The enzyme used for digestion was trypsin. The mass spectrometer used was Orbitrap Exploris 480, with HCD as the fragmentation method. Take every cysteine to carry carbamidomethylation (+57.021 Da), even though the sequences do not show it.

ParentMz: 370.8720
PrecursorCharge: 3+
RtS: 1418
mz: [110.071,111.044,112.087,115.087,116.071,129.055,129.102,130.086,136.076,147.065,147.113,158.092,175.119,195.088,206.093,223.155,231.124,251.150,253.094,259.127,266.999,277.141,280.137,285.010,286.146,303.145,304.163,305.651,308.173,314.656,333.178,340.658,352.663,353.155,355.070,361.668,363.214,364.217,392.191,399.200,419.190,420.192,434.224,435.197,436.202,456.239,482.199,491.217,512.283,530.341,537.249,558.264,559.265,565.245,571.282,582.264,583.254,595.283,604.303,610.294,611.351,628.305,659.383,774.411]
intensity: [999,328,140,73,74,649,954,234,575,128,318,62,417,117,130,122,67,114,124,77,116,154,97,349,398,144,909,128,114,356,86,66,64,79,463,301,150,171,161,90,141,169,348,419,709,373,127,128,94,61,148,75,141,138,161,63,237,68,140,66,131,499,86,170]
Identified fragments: 147.11 [y1+], 530.34 [y4+], 659.38 [y5+], 774.41 [y6+], 456.24 [y7++], 129.10 [y1-H2O+], 130.09 [y1-NH3+], 435.20 [b4-NH3+], 110.07 [immonium H], 112.09 [immonium R-NH3]
First choice: AKHDENIRK (confidence 99%)
Mods: none; Formula: C46H79N17O15; Calculated monoisotopic mass: 1109.5942 Da; Mass error: +0.0 ppm; Bond coverage: 5 of 8; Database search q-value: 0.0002; Precursor neutral mass: 1109.594 Da